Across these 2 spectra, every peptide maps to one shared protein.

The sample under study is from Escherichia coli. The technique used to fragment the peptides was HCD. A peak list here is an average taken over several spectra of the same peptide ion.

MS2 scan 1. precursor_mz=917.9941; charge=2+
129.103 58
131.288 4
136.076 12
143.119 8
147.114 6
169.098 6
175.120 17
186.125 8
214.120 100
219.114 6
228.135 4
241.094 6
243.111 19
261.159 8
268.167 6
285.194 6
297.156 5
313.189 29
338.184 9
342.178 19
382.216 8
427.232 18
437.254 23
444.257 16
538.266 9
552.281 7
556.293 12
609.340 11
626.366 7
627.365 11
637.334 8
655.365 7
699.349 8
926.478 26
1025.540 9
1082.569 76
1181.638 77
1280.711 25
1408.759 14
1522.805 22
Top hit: [Carbamidomethyl]-VGVNQVVGVNLFDVYR (confident, 99%)
Interpreted peaks:
m/z 175.120: y1
m/z 338.184: y2
m/z 437.254: y3
m/z 552.281: y4
m/z 699.349: y5
m/z 926.478: y7
m/z 1025.540: y8
m/z 1082.569: y9
m/z 1181.638: y10
m/z 1280.711: y11
m/z 1408.759: y12
m/z 1522.805: y13
m/z 214.120: b2
m/z 313.189: b3
m/z 427.232: b4
m/z 538.266: b5-NH3
m/z 637.334: b6-NH3
m/z 129.103: a1
m/z 186.125: a2
m/z 285.194: a3
m/z 228.135: int QV
m/z 243.111: int NQ
m/z 261.159: int LF
m/z 342.178: int VNQ
m/z 136.076: imm Y

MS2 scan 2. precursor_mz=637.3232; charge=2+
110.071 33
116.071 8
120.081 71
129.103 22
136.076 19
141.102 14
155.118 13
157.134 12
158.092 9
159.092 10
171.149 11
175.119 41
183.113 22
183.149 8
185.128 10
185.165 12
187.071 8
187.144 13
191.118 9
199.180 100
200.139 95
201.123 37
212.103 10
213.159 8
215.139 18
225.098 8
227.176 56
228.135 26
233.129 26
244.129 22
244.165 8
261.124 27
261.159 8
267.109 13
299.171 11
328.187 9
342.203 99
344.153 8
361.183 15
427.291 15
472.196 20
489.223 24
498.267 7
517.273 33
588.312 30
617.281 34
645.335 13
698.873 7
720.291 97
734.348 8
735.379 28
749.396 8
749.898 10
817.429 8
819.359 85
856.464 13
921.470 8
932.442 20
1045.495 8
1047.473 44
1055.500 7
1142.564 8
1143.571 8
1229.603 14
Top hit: LLDIVCGAPNCR (confident, 99%)
Interpreted peaks:
m/z 175.119: y1
m/z 489.223: y4
m/z 617.281: y6
m/z 720.291: y7
m/z 819.359: y8
m/z 932.442: y9
m/z 1047.473: y10
m/z 227.176: b2
m/z 342.203: b3
m/z 158.092: y1-NH3
m/z 472.196: y4-NH3
m/z 199.180: a2
m/z 185.165: int IV-CO
m/z 212.103: int PN
m/z 213.159: int IV
m/z 328.187: int DIV

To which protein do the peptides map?
Phenylalanine--tRNA ligase beta subunit (pheT, P07395).

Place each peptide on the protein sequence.
LLDIVCGAPNCR (74-85), VGVNQVVGVNLFDVYR (730-745).

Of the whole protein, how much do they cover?
Residue count: 28 covered of 795 total (4%).